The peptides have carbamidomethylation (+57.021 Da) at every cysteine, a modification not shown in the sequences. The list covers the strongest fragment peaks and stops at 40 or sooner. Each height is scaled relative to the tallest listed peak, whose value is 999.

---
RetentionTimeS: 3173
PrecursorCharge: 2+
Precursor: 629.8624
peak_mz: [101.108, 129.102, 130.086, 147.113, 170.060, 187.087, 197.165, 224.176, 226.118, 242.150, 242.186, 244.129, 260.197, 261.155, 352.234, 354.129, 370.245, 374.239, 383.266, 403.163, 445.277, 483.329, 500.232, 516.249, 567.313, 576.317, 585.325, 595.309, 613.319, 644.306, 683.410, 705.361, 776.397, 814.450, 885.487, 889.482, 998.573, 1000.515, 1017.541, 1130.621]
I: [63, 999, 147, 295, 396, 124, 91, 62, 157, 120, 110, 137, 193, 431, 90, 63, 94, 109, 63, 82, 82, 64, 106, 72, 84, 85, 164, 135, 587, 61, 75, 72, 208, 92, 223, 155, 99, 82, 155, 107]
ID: KLQIAEMAINK
Confidence in the match: secure, 99%
Modifications: none
Formula: C55H99N15O16S
Theoretical neutral mass: 1257.7115 Da
Error: -1.0 ppm
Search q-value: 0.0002
Source protein: Carboxyl-protease (ctp, D8DXM1)
Protein positions: 33-43
Taxon: Segatella baroniae
Measured neutral mass: 1257.710 Da
Residues whose order the peaks leave open: none
Identified fragments: y1 147.113; y2 261.155; y3 374.239; y4 445.277; y5 576.317; y6 705.361; y7 776.397; y8 889.482; y9 1017.541; y10 1130.621; b2 242.186; b3 370.245; b4 483.329; b6 683.410; b7 814.450; b8 885.487; b9 998.573; y1-H2O 129.102; y1-NH3 130.086; y2-NH3 244.129; y9-NH3 1000.515; b2-H2O 224.176; b3-H2O 352.234; a1 101.108; internal LQ 242.150; internal AEMA 403.163

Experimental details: The sample under study is from Segatella baroniae B14. Sample details: strain: B14; material: cells; medium: M2-B. Proteolysis: trypsin. Spectra were recorded on Q Exactive HF using HCD fragmentation.